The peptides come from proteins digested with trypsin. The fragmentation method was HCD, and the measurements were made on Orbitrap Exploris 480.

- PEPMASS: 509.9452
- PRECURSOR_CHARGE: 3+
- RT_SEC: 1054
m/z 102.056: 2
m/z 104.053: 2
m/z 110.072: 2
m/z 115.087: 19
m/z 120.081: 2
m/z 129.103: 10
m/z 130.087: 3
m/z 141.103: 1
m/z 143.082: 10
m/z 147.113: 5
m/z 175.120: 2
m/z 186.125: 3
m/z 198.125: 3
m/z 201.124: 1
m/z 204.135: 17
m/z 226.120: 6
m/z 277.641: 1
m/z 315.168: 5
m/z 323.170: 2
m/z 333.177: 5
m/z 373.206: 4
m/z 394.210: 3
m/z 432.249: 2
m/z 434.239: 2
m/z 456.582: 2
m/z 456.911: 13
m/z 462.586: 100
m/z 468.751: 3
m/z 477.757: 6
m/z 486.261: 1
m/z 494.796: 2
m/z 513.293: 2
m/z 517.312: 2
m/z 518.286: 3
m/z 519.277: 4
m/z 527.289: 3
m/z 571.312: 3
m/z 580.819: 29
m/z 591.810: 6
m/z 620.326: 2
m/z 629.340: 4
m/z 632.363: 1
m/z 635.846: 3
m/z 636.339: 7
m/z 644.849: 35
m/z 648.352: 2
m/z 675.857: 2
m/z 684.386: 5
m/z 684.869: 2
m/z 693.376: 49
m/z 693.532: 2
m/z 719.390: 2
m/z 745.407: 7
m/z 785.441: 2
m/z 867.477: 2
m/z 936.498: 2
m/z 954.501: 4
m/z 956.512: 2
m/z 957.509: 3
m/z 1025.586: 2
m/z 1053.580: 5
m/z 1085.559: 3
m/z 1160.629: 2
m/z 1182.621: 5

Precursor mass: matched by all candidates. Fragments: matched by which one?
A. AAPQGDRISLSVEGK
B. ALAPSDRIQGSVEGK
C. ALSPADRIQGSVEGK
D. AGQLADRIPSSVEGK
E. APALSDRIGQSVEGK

AAPQGDRISLSVEGK, listed as A. For the b and y ions, the match counts are 13 for A, 5 for B, 5 for C, 6 for D and 6 for E.

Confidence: 99%
Peak annotations:
ion	m/z
y13^3	462.59
y13^2	693.38
y12^2	644.85
y11^2	580.82
a2	115.09
y2	204.14
y1-18	129.10
b2	143.08
y12-17^2	636.34
PQ internal	226.12
y3-18	315.17
y1	147.11
y3	333.18
y5	519.28
y12-18^2	635.85
y2-18	186.13
PQ-28 internal	198.13
y1-17	130.09
y9^2	494.80
immonium E	102.06
y13-17^2	684.87
y4	432.25
y7	719.39
y11	1160.63
IS internal	201.12
y14^3	486.26
y6	632.36
Another precursor seems to contribute: KLEAELTPMDKVR, charge 3, m/z 510.62; its peaks: y1 175.12, y4 517.31, b5 571.31, y5 648.35, y6 745.41, b7 785.44